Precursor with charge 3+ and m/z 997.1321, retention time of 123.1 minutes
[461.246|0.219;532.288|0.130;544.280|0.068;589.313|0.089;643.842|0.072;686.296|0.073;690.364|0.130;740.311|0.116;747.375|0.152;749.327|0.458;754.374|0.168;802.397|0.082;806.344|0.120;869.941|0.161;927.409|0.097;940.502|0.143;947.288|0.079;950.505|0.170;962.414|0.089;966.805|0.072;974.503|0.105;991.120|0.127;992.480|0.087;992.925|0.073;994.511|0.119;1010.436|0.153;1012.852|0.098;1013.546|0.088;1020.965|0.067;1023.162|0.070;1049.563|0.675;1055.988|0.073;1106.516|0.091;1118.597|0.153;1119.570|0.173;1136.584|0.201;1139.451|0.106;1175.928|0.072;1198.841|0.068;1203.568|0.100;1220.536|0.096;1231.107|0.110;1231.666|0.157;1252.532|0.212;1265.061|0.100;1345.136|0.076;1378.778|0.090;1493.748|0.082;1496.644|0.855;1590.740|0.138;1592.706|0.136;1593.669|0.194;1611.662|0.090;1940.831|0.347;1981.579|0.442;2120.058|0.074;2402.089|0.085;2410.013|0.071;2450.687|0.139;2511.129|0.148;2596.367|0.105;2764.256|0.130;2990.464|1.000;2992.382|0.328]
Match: SFIKDYPVVSIEDPFDQDDW(kyn)GAWQK (unlikely, 35%)
Ions assigned: 1496.644 = y12 | 1049.563 = b9 | 1940.831 = y16 | 461.246 = y3 | 1252.532 = y10 | 1136.584 = b10 | 1593.669 = y13-H2O | 1119.570 = b10-NH3 | 950.505 = b8 | 754.374 = b6 | 1231.666 = b11-H2O | 1118.597 = b10-H2O | 747.375 = b13²⁺ | 2511.129 = b22-H2O | 532.288 = y4 | 991.120 = p-H2O³⁺ | 806.344 = y13²⁺ | 740.311 = y12-NH3²⁺ | 1265.061 = b22²⁺ | 927.409 = y15²⁺ | 1220.536 = b21-H2O²⁺ | 1611.662 = y13 | 589.313 = y5 | 962.414 = y16-NH3²⁺ | 1493.748 = b13

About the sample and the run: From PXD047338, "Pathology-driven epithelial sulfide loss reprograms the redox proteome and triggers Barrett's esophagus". Sample source (organism): Homo sapiens. Conditions of this sample: material: esophageal biopsy. Proteolytic enzyme: trypsin. Data were collected on timsTOF Pro 2.